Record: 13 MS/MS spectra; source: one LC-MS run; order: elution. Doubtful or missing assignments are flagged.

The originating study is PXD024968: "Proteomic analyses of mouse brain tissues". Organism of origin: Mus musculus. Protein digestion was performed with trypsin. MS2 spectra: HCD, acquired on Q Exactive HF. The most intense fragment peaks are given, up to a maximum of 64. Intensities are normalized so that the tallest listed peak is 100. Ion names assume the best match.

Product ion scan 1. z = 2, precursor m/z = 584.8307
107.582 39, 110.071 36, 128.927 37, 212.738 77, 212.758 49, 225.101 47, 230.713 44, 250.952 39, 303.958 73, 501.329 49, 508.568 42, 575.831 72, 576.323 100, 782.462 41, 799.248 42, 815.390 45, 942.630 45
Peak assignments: imm. H = 110.071, b2 = 225.101, y4 = 501.329, prec-H2O++ = 575.831, prec-NH3++ = 576.323
Sequence: HSVKTDGLRR
Probability correct: 0.60
Other possibilities: another sequence or form, 0.40

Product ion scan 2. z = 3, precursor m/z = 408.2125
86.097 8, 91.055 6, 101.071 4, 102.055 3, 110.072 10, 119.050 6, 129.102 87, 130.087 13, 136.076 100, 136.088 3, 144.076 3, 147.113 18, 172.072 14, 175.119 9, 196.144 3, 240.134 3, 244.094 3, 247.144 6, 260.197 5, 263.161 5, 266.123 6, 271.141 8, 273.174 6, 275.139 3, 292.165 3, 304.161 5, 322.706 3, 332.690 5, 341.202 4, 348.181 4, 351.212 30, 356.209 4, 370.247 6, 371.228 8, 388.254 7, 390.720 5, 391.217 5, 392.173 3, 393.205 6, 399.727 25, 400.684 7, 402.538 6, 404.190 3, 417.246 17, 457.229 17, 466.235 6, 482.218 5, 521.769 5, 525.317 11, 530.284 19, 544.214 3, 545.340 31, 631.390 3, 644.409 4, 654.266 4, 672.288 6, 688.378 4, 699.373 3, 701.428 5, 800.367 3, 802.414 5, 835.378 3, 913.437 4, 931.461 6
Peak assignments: imm. L/I = 86.097, imm. Q = 101.071, imm. E = 102.055, imm. H = 110.072, y1-H2O = 129.102, y1-NH3 = 130.087, imm. Y = 136.076, y1 = 147.113, internal EN = 244.094, y2 = 260.197, y4++ = 263.161, internal HQ = 266.123, b2-NH3 = 275.139, b2 = 292.165, y3-H2O = 370.247, y3-NH3 = 371.228, y3 = 388.254, y6-NH3++ = 393.205, prec-NH3+++ = 402.538, y7-H2O++ = 457.229, y7++ = 466.235, b7++ = 482.218, y8-NH3++ = 521.769, y4 = 525.317, y8++ = 530.284, internal ENYH = 544.214, y5 = 688.378, y6 = 802.414, b6 = 835.378, y7 = 931.461
Sequence: YKENYHQIK
Probability correct: 0.99
Modifications: none
Bond coverage: 8 of 8
Protein match: Nebulin (Neb, A0A571BF58)
Probably mixed in: NGVKIER (2+, m/z 408.24): b2 = 172.072, y1 = 175.119, b3 = 271.141, y2 = 304.161, y3 = 417.246, y4 = 545.340, y5 = 644.409, y6 = 701.428

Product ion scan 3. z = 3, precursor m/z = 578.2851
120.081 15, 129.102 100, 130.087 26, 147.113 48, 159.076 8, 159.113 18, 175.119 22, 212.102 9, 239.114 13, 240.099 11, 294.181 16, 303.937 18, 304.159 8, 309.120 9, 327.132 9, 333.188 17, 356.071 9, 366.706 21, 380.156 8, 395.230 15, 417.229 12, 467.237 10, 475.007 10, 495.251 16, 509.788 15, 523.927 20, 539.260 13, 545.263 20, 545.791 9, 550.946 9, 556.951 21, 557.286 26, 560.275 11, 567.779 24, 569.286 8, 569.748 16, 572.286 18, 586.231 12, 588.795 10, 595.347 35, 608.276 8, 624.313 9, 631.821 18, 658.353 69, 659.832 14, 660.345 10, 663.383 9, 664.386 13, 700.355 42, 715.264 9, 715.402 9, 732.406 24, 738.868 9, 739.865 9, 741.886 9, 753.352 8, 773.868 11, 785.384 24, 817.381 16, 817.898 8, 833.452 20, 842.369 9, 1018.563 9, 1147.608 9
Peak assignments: imm. F = 120.081, y1-H2O = 129.102, y1-NH3 = 130.087, y1 = 147.113, a2 = 159.113, y2 = 294.181, y6++ = 366.706, y3 = 395.230, y7++ = 417.229, y12+++ = 467.237, y9++ = 509.788, prec-CH4SO+++ = 556.951, prec-CH4SO+++ 13C = 557.286, b10++ = 569.748, prec-H2O+++ = 572.286, b5 = 586.231, y5 = 595.347, y11++ = 631.821, y12++ = 700.355, b6 = 715.264, y6 = 732.406, y13++ = 773.868, y14-CH4SO++ = 785.384, y14++ = 817.381, y7 = 833.452, y9 = 1018.563, y10 = 1147.608
Sequence: VSM(ox)HDEGKTHSITFK
Probability correct: 0.99
Modifications: oxidation on M3
Bond coverage: 12 of 14
Protein match: Titin (Ttn, A2ASS6)

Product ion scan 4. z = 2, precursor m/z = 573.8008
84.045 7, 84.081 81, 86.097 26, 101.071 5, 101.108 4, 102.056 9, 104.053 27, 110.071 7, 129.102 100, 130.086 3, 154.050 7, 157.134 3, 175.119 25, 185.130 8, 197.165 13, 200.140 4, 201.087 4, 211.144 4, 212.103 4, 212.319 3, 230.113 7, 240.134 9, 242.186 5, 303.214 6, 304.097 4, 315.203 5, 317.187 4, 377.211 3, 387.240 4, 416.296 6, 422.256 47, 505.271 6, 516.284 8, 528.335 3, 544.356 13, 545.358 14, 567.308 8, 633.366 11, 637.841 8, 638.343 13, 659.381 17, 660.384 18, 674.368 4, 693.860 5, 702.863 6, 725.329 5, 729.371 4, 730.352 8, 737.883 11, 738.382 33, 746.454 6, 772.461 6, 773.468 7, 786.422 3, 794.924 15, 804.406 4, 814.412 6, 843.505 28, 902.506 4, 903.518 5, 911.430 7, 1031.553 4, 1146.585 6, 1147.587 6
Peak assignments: imm. Q-NH3 = 84.045, imm. K-NH3 = 84.081, imm. L/I = 86.097, imm. Q = 101.071, imm. K = 101.108, imm. M = 104.053, y1 = 175.119, b3 = 304.097, y5++ = 317.187, y3 = 377.211, y7++ = 422.256, y4 = 505.271, y9++ = 516.284, y5 = 633.366, y6 = 746.454, y7 = 843.505, y9 = 1031.553, prec = 1146.585, prec 13C = 1147.587
Sequence: DGMPLKQTTR
Probability correct: 0.99
Modifications: none
Bond coverage: 7 of 9

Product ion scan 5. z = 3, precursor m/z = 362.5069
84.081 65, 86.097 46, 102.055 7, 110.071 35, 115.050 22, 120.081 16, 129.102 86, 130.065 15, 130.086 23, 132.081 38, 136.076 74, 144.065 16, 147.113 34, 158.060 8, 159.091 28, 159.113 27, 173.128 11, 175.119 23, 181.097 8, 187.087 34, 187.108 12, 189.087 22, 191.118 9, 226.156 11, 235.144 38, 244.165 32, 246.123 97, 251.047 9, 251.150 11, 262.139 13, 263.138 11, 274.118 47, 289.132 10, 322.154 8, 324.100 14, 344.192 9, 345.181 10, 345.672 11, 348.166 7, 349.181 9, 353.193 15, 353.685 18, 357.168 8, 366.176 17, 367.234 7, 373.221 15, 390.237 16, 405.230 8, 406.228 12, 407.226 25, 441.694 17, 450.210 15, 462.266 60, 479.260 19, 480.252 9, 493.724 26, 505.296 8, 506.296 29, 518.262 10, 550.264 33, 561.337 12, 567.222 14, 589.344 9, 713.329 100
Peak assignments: imm. K-NH3 = 84.081, y1-H2O = 129.102, y1-NH3 = 130.086, imm. Y = 136.076, y1 = 147.113, imm. W = 159.091, a2 = 159.113, b2 = 187.108, y2 = 262.139, y5-H2O++ = 348.166, y5++ = 357.168, y3 = 390.237, y6-NH3++ = 441.694, y6++ = 450.210, y7++ = 493.724, y4 = 550.264, internal YC(cam)KD = 567.222, y5 = 713.329
Sequence: VSWYC(cam)KDK
Probability correct: 0.99
Modifications: carbamidomethylation on C5
Bond coverage: 7 of 7
Protein match: Titin (Ttn, A2ASS6)

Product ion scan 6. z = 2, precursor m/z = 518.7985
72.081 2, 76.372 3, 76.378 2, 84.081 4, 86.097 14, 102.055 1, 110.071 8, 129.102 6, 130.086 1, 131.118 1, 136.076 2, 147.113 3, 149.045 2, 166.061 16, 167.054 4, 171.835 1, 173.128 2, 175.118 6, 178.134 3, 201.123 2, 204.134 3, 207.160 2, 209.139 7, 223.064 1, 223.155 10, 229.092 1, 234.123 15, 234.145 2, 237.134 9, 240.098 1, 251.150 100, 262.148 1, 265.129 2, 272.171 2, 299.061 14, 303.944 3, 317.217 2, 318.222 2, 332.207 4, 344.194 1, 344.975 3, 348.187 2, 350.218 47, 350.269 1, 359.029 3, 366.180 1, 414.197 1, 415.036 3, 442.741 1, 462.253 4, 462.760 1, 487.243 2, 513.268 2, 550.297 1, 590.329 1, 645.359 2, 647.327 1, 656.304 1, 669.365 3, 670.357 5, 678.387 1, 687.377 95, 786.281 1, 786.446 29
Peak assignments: imm. V = 72.081, imm. L/I = 86.097, imm. H = 110.071, y1 = 175.118, internal HV-CO = 209.139, a2 = 223.155, internal HV = 237.134, b2 = 251.150, b3-H2O = 332.207, y6++ = 344.194, b3 = 350.218, internal PTSQ = 414.197, y8++ = 462.253, internal PTSQV = 513.268, y5 = 590.329, y6-H2O = 669.365, y6-NH3 = 670.357, y6 = 687.377, y7 = 786.446
Sequence: LHVPTSQVR
Probability correct: 0.99
Modifications: none
Bond coverage: 5 of 8
Protein match: Myotilin (Myot, Q9JIF9)

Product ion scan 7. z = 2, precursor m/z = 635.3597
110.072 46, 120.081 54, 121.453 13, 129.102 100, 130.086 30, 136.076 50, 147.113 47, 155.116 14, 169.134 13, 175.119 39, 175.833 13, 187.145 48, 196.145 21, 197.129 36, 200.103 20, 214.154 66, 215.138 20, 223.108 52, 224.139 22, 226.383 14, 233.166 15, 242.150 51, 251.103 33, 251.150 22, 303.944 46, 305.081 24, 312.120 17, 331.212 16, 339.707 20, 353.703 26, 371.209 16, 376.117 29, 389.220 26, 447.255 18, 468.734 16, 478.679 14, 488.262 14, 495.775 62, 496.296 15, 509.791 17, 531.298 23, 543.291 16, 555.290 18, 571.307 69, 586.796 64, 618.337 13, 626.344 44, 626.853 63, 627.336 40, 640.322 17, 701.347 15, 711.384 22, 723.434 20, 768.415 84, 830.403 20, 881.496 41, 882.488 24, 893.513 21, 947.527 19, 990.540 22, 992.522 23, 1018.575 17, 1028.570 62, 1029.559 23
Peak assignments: imm. H = 110.072, imm. F = 120.081, y1-H2O = 129.102, y1-NH3 = 130.086, y1 = 147.113, a2 = 214.154, b2-H2O = 224.139, b2 = 242.150, b3-H2O = 371.209, b3 = 389.220, y4 = 555.290, prec-H2O++ = 626.344, prec-NH3++ = 626.853, y6 = 711.384, y7 = 768.415, y8 = 881.496, y9 = 1028.570
Sequence: QIFLGGVDRHK
Probability correct: 0.99
Modifications: none
Bond coverage: 6 of 10
Protein match: ADP/ATP translocase 1 (Slc25a4, P48962)

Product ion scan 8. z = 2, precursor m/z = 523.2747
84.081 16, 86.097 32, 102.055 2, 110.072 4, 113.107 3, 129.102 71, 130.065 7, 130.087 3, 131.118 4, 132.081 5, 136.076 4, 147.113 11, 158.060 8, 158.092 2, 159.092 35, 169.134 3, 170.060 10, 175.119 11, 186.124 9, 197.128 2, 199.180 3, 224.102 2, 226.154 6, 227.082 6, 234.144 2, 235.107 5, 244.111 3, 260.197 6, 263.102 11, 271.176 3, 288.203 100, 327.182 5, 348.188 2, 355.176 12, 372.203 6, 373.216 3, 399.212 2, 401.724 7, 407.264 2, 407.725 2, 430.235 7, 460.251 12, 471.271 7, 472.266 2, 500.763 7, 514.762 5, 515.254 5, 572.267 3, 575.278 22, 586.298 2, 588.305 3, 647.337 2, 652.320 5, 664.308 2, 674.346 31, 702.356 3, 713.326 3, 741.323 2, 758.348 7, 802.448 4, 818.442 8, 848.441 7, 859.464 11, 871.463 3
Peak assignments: imm. K-NH3 = 84.081, imm. L/I = 86.097, y1-NH3 = 158.092, imm. W = 159.092, y1 = 175.119, internal GK = 186.124, b2 = 244.111, y2-NH3 = 271.176, y2 = 288.203, b3-NH3 = 355.176, b3 = 372.203, y7++ = 401.724, y8++ = 430.235, y4 = 460.251, b4 = 471.271, prec-NH3++ = 514.762, y5 = 575.278, b5 = 586.298, y6 = 674.346, b7-NH3 = 741.323, b7 = 758.348, y7 = 802.448, y8 = 859.464
Sequence: WGKVDGDIR
Probability correct: 0.99
Modifications: none
Bond coverage: 7 of 8

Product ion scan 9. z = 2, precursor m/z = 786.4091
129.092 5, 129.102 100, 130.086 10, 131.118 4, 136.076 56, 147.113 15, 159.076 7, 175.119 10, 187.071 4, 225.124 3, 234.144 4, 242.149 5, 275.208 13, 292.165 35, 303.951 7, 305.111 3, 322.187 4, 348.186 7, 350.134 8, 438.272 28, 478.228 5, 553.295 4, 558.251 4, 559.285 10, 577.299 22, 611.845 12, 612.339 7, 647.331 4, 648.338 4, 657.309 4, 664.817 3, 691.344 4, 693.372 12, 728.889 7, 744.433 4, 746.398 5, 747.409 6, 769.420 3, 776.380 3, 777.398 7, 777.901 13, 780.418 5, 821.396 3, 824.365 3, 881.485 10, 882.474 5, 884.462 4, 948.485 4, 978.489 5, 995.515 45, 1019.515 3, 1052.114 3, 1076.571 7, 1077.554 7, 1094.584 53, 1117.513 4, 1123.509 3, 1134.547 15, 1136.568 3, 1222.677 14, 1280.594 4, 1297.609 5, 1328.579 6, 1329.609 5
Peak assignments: y1-H2O = 129.102, y1-NH3 = 130.086, imm. Y = 136.076, y1 = 147.113, a2 = 159.076, b2 = 187.071, y2 = 275.208, internal YK = 292.165, b3 = 350.134, y3 = 438.272, b4 = 478.228, y4 = 553.295, b5-H2O = 559.285, b5 = 577.299, y10++ = 611.845, b6 = 691.344, y11++ = 693.372, y12++ = 728.889, prec-H2O++ = 777.398, prec-NH3++ = 777.901, y6 = 780.418, y7 = 881.485, y8-NH3 = 978.489, y8 = 995.515, b9 = 1019.515, y9-H2O = 1076.571, y9-NH3 = 1077.554, y9 = 1094.584, b10-NH3 = 1117.513, b10 = 1134.547, y10 = 1222.677, b11-NH3 = 1280.594, b11 = 1297.609
Sequence: DAYKVNTNLDYKK
Probability correct: 0.99
Modifications: none
Bond coverage: 11 of 12
Protein match: Nebulin (Neb, A0A571BF58)

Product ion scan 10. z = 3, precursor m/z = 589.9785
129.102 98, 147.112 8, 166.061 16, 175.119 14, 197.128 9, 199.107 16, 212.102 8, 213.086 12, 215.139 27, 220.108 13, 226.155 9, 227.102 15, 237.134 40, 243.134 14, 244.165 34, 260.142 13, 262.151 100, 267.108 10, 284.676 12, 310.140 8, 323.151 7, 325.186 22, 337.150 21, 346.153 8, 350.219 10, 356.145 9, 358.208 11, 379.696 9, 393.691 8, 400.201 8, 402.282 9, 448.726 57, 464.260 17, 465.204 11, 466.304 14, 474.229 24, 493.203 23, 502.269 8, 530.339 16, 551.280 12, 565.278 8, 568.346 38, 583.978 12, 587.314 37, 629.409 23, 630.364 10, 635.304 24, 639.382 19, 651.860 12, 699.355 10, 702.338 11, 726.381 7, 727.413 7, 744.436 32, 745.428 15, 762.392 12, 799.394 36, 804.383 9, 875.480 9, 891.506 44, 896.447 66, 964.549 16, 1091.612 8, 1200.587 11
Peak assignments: y1 = 175.119, a2 = 215.139, b2 = 243.134, y2 = 262.151, internal PPD = 310.140, y7++ = 400.201, y8++ = 448.726, b4-H2O = 466.304, y4 = 474.229, internal KLEM = 502.269, prec-H2O+++ = 583.978, y5 = 587.314, internal PPDIPD = 635.304, y12++ = 699.355, y6 = 702.338, b6-H2O = 726.381, y7 = 799.394, y8 = 896.447
Sequence: EIKLEMKPPDIPDSR
Probability correct: 0.90
Modifications: none
Bond coverage: 9 of 14
Protein match: Titin (Ttn, A2ASS6)
Probably mixed in: VHINPNSLFDVQVKR (3+, m/z 589.33): b2 = 237.134, b3 = 350.219, y3 = 402.282, b4 = 464.260, y4 = 530.339, y5 = 629.409, y6 = 744.436, b7 = 762.392, y7 = 891.506, y9 = 1091.612

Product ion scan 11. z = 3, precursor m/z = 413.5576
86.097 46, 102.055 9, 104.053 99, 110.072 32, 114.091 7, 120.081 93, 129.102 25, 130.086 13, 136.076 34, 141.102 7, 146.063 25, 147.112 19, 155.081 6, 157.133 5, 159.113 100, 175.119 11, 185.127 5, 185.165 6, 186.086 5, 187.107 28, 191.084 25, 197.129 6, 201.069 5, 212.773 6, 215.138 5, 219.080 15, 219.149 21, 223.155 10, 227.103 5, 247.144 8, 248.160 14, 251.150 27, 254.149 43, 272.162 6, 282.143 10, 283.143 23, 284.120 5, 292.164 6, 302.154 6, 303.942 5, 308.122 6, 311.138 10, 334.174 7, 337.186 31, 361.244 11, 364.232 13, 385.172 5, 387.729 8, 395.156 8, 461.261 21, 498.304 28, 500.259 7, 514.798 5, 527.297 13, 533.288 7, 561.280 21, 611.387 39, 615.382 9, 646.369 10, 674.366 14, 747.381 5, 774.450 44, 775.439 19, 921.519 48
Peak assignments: imm. L/I = 86.097, imm. M = 104.053, imm. H = 110.072, imm. F = 120.081, y1-H2O = 129.102, y1-NH3 = 130.086, imm. Y = 136.076, y1 = 147.112, internal SV-CO = 159.113, internal SV = 187.107, a2 = 191.084, internal IT-H2O = 197.129, b2-H2O = 201.069, internal IT = 215.138, b2 = 219.080, internal VF-CO = 219.149, internal LH-CO = 223.155, internal VF = 247.144, y2 = 248.160, internal LH = 251.150, internal FY-CO = 283.143, internal FY = 311.138, internal SVF = 334.174, y3 = 361.244, internal LHI = 364.232, y6++ = 387.729, y7++ = 461.261, y4 = 498.304, internal YLHI = 527.297, internal FYLH = 561.280, y5 = 611.387, y6 = 774.450, y7 = 921.519
Sequence: MSVFYLHITK
Probability correct: 0.99
Modifications: none
Bond coverage: 8 of 9
Protein match: Titin (Ttn, A2ASS6)

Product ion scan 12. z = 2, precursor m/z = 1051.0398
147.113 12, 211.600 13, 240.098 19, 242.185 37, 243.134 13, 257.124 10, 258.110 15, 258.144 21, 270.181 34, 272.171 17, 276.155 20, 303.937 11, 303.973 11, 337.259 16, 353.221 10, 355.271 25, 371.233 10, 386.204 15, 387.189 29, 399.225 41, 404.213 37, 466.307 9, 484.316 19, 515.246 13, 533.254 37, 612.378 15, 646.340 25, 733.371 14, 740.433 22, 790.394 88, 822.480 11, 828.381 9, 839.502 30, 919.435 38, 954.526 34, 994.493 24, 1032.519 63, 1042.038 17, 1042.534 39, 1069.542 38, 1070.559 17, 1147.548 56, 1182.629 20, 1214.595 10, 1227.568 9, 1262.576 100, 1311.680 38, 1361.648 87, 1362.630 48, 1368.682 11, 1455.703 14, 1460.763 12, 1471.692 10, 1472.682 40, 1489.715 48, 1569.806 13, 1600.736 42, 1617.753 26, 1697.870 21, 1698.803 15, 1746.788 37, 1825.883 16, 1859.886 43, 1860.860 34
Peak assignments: y1 = 147.113, internal EQ-H2O = 240.098, b2 = 242.185, internal LE = 243.134, internal QQ = 257.124, internal EQ = 258.110, y2-H2O = 258.144, y2 = 276.155, b3-H2O = 337.259, b3 = 355.271, y3-H2O = 386.204, y3-NH3 = 387.189, y3 = 404.213, b4-H2O = 466.307, b4 = 484.316, y4-H2O = 515.246, y4 = 533.254, b5 = 612.378, y5 = 646.340, y6 = 733.371, b6 = 740.433, y7 = 790.394, b7-NH3 = 822.480, b7 = 839.502, y8 = 919.435, b8 = 954.526, y17++ = 994.493, y9 = 1032.519, prec-H2O++ = 1042.038, prec-NH3++ = 1042.534, b9 = 1069.542, y10 = 1147.548, b10 = 1182.629, y11 = 1262.576, b11 = 1311.680, y12 = 1361.648, b12 = 1368.682, y13-H2O = 1471.692, y13-NH3 = 1472.682, y13 = 1489.715, y14-NH3 = 1600.736, y14 = 1617.753, b15 = 1697.870, y15 = 1746.788, b16 = 1825.883, y16 = 1859.886
Sequence: IKLEQQVDDLEGSLEQEK
Probability correct: 0.99
Modifications: none
Bond coverage: 17 of 17

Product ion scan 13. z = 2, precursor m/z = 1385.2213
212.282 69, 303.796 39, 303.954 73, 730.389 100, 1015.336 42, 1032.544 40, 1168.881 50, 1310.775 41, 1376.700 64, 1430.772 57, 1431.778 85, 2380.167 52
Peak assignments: y7 = 730.389, prec-NH3++ = 1376.700, y13 = 1430.772, y13 13C = 1431.778, b21 = 2380.167
Sequence: QHEITDGEITSKPMVLFLGPWSVGK
Probability correct: 0.60
Other possibilities: another sequence or form, 0.40